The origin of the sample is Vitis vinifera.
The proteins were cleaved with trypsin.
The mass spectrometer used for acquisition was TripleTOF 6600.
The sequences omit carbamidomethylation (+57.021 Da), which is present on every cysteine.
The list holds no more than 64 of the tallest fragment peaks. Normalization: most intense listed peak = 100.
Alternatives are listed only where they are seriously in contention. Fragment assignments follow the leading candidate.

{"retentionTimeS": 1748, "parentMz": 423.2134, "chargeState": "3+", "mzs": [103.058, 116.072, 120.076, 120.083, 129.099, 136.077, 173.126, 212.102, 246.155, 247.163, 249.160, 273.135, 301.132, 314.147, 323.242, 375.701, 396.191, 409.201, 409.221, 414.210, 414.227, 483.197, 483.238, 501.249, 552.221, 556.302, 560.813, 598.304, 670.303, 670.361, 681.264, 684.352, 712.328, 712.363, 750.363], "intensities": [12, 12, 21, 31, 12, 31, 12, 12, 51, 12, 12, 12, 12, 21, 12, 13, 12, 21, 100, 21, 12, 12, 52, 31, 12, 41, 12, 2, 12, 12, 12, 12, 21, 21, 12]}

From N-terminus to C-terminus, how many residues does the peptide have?
Its length is 10 residues.

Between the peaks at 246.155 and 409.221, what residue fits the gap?
Observed 163.066, residue mass 163.063, matched to tyrosine (Y).

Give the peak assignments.
imm. F	120.083
imm. Y	136.077
PN internal	212.102
y2	246.155
y2 iso1	247.163
a2	273.135
b2	301.132
b3-18	396.191
y3	409.221
b3	414.210
b4-18	483.238
b4	501.249
y4	556.302
b5	598.304
y5	670.361
a6	684.352
b6	712.328
y6-17	750.363

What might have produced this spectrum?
{"HYLSPNFYAR": "very strong, 99%"}

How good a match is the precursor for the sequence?
Expected m/z 423.2121; deviation +3.0 ppm.